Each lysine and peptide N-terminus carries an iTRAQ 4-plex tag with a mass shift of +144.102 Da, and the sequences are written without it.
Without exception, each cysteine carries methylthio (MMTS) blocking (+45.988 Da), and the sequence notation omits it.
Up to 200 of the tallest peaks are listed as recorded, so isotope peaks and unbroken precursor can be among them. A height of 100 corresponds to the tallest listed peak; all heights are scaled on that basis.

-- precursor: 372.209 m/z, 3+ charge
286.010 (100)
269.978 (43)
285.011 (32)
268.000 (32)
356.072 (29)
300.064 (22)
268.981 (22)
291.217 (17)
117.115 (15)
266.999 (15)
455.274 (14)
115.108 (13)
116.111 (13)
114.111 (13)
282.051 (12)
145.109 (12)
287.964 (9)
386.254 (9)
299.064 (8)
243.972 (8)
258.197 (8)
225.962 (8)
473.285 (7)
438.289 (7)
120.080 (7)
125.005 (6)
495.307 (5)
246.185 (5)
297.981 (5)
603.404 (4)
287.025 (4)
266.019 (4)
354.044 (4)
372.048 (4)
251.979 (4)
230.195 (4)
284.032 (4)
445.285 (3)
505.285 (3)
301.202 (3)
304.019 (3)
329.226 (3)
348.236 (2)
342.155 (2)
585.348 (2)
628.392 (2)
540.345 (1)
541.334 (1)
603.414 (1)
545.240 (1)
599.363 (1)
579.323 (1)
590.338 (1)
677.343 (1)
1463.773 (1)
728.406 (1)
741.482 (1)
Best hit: IAGSM(ox)GFK (99%)
PTMs: oxidation on M5
Intensity explained: 26%
Cleavages seen: 7 of 7
Protein: Elongation factor G (fusA, B5ELX6)
Protein positions: 590-597
Identified fragments: 114.111 is reporter; 115.108 is reporter; 116.111 is reporter; 117.115 is reporter; 120.080 is imm F; 145.109 is tag ion; 230.195 is a1; 258.197 is b1; 291.217 is y1; 329.226 is b2; 386.254 is b3; 438.289 is y2; 455.274 is b4-H2O; 473.285 is b4; 495.307 is y3; 677.343 is b6

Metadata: Species: Acidithiobacillus ferrooxidans ATCC 53993. Proteins were digested with trypsin. MS instrument: TripleTOF 5600.